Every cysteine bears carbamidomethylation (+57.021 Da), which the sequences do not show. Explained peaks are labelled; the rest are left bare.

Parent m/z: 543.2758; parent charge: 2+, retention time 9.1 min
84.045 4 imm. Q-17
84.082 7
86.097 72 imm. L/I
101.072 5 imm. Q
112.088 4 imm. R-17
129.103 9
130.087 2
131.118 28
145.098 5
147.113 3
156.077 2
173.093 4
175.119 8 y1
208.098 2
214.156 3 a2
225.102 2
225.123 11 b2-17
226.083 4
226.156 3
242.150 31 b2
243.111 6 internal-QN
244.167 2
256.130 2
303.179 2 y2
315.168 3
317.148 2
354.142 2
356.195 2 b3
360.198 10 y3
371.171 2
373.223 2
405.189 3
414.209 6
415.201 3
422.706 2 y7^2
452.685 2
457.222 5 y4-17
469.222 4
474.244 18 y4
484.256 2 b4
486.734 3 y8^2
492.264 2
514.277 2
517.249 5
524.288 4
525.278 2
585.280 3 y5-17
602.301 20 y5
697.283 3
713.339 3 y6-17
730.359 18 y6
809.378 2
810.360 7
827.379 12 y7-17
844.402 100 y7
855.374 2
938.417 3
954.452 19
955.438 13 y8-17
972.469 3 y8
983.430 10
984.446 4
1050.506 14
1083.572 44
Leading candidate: LQNQQNGQR (99%)
PTMs: none
Monoisotopic mass: 1084.5374 Da
Mass error: -0.3 ppm
Explained intensity: 61%
Cleavages seen: 8 of 8
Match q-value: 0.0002
Precursor neutral mass: 1084.537 Da
Residues whose order the peaks leave open: none

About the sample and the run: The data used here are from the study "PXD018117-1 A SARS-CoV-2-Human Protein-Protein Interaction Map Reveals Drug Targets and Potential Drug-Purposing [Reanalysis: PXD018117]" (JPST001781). For digestion, trypsin was used. The instrument used was Q Exactive Plus.